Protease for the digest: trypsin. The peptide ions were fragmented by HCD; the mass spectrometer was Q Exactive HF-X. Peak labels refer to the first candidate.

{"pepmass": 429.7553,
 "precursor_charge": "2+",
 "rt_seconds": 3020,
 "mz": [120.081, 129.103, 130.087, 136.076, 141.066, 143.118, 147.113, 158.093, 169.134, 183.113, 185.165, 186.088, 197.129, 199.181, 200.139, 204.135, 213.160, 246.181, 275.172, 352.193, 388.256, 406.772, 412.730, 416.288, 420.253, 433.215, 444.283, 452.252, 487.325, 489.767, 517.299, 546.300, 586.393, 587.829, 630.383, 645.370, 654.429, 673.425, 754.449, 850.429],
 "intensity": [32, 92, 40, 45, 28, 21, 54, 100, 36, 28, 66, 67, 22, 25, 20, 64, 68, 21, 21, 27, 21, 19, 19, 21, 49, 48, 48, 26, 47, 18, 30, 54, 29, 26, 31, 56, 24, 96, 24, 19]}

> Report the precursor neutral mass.
It is 857.496 Da, since (m/z − 1.00728) × 2 gives that value.

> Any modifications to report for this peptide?
No, none to report.

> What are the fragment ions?
129.103 (y1-H2O); 130.087 (y1-NH3); 147.113 (y1); 158.093 (a2); 186.088 (b2); 246.181 (y2); 416.288 (y4); 487.325 (y5); 586.393 (y6); 673.425 (y7)

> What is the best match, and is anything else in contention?
NASVAGLVK, probability 99%